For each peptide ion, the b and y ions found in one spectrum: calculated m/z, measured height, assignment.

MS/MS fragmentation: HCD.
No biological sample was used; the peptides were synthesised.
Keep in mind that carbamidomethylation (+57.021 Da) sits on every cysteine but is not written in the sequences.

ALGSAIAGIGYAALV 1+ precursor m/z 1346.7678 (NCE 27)
[185.1284,28] [b2]
[231.1703,21] [y2]
[242.1499,48] [b3]
[329.1819,86] [b4]
[373.2445,49] [y4]
[400.2191,358] [b5]
[513.3031,387] [b6]
[536.3079,31] [y5]
[584.3402,312] [b7]
[593.3293,55] [y6]
[641.3617,1000] [b8]
[706.4134,110] [y7]
[754.4457,664] [b9]
[763.4349,229] [y8]
[811.4672,329] [b10]
[834.4720,192] [y9]
[947.5560,32] [y10]
[974.5306,353] [b11]
[1045.5676,528] [b12]
[1116.6047,471] [b13]
[1162.6466,28] [y13]
[1229.6888,148] [b14]

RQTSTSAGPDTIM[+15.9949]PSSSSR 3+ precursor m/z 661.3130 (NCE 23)
[175.1190,5] [y1]
[262.1510,8] [y2]
[285.1670,10] [b2]
[310.6536,195] [y6++]
[331.1668,5] [b6++]
[349.1830,28] [y3]
[384.1713,164] [y7++]
[395.1961,22] [b8++]
[436.2150,35] [y4]
[440.7133,47] [y8++]
[443.7225,11] [b9++]
[473.2467,15] [b4]
[491.2371,35] [y9++]
[501.2360,29] [b10++]
[523.2471,28] [y5]
[551.7598,382] [b11++]
[574.2944,35] [b5]
[597.2770,196] [y11++]
[608.3018,129] [b12++]
[620.2998,1000] [y6]
[625.7877,127] [y12++]
[661.3063,667] [y13++]
[681.8195,289] [b13++]
[704.8223,10] [y14++]
[730.3459,8] [b14++]
[732.3635,173] [b7]
[767.3352,614] [y7]
[773.8619,7] [b15++]
[789.3849,218] [b8]
[880.4193,98] [y8]
[981.4670,31] [y9]
[1001.4647,69] [b10]
[1096.4939,20] [y10]
[1102.5123,115] [b11]
[1193.5466,29] [y11]
[1215.5964,89] [b12]
[1250.5681,15] [y12]
[1362.6318,71] [b13]

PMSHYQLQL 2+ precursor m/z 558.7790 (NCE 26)
[132.1019,184] [y1]
[229.1005,56] [b2]
[260.1605,262] [y2]
[316.1326,16] [b3]
[372.6603,695] [b6++]
[373.2445,95] [y3]
[429.2024,584] [b7++]
[453.1915,155] [b4]
[493.2317,1000] [b8++]
[501.3031,24] [y4]
[616.2548,188] [b5]
[664.3665,24] [y5]
[744.3134,661] [b6]
[801.4254,20] [y6]
[857.3975,965] [b7]
[888.4574,71] [y7]
[985.4560,252] [b8]
[1019.4979,43] [y8]

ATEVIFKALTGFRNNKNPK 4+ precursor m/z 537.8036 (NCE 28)
[147.1128,56] [y1]
[173.0921,66] [b2]
[244.1656,22] [y2]
[302.1347,13] [b3]
[392.5475,7] [y10+++]
[401.2031,12] [b4]
[496.6196,12] [y13+++]
[516.9559,11] [b14+++]
[537.8134,1000] [b10++]
[545.6423,38] [y14+++]
[583.3370,101] [y15+++]
[588.3176,56] [y10++]
[616.3599,124] [y16+++]
[644.8597,31] [y11++]
[659.3740,309] [y17+++]
[680.3782,51] [y12++]
[693.0566,138] [y18+++]
[744.4257,27] [y13++]
[817.9599,37] [y14++]
[860.4876,10] [b8]
[874.5020,17] [y15++]

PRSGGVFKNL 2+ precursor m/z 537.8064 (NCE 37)
[132.1019,83] [y1]
[246.1448,172] [y2]
[254.1611,136] [b2]
[339.2027,17] [y6++]
[341.1932,22] [b3]
[351.1901,9] [b7++]
[374.2398,83] [y3]
[398.2146,13] [b4]
[415.2376,83] [b8++]
[455.2361,205] [b5]
[472.2591,395] [b9++]
[521.3082,16] [y4]
[554.3045,766] [b6]
[701.3729,1000] [b7]
[829.4679,688] [b8]
[943.5108,20] [b9]

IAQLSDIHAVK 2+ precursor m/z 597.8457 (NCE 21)
[147.1128,159] [y1]
[185.1284,241] [b2]
[246.1812,86] [y2]
[313.1870,647] [b3]
[317.2183,119] [y3]
[426.2711,200] [b4]
[441.7558,10] [y8++]
[454.2773,117] [y4]
[475.2587,17] [b9++]
[505.7851,1000] [y9++]
[513.3031,47] [b5]
[524.7929,17] [b10++]
[541.3036,662] [y10++]
[567.3613,98] [y5]
[628.3301,56] [b6]
[682.3882,141] [y6]
[741.4141,38] [b7]
[769.4203,580] [y7]
[878.4730,67] [b8]
[882.5043,479] [y8]
[949.5101,48] [b9]
[1010.5629,178] [y9]
[1048.5786,121] [b10]
[1081.6000,61] [y10]

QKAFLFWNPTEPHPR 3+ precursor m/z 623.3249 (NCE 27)
[110.0708,7] [imm. H]
[159.0936,265] [imm. W]
[175.1190,16] [y1]
[253.6453,94] [y4++]
[272.1717,131] [y2]
[328.1979,21] [b3]
[409.2306,23] [y3]
[417.2169,611] [y7++]
[461.2527,28] [b7++]
[474.2383,116] [y8++]
[506.2834,485] [y4]
[518.2742,45] [b8++]
[567.2780,68] [y9++]
[588.3504,18] [b5]
[617.3244,203] [b10++]
[635.3260,158] [y5]
[640.8122,51] [y10++]
[697.3542,16] [y11++]
[735.4188,113] [b6]
[736.3737,199] [y6]
[770.8884,22] [y12++]
[806.4070,50] [y13++]
[833.4265,1000] [y7]
[870.4545,21] [y14++]
[921.4981,45] [b7]
[947.4694,188] [y8]
[1035.5410,158] [b8]
[1133.5487,28] [y9]

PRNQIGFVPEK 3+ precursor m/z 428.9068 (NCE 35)
[147.1128,230] [y1]
[184.6057,14] [b3++]
[187.1077,42] [y3++]
[248.6350,212] [b4++]
[254.1611,66] [b2]
[276.1554,98] [y2]
[305.1770,14] [b5++]
[333.6877,12] [b6++]
[368.2041,123] [b3]
[373.2082,1000] [y3]
[472.2766,106] [y4]
[496.2627,575] [b4]
[594.3302,28] [y10++]
[609.3467,21] [b5]
[619.3450,29] [y5]
[666.3682,81] [b6]
[676.3665,166] [y6]
[813.4366,59] [b7]
[912.5050,16] [b8]

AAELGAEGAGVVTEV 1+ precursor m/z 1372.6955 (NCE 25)
[272.1241,24] [b3]
[348.1765,43] [y3]
[385.2082,32] [b4]
[442.2296,62] [b5]
[447.2449,30] [y4]
[513.2667,199] [b6]
[603.3348,35] [y6]
[642.3093,227] [b7]
[674.3719,66] [y7]
[699.3308,258] [b8]
[731.3934,277] [y8]
[770.3679,553] [b9]
[827.3893,518] [b10]
[860.4360,133] [y9]
[926.4578,1000] [b11]
[931.4731,48] [y10]
[988.4946,83] [y11]
[1025.5262,627] [b12]
[1101.5786,75] [y12]
[1126.5739,179] [b13]
[1230.6212,30] [y13]
[1255.6165,169] [b14]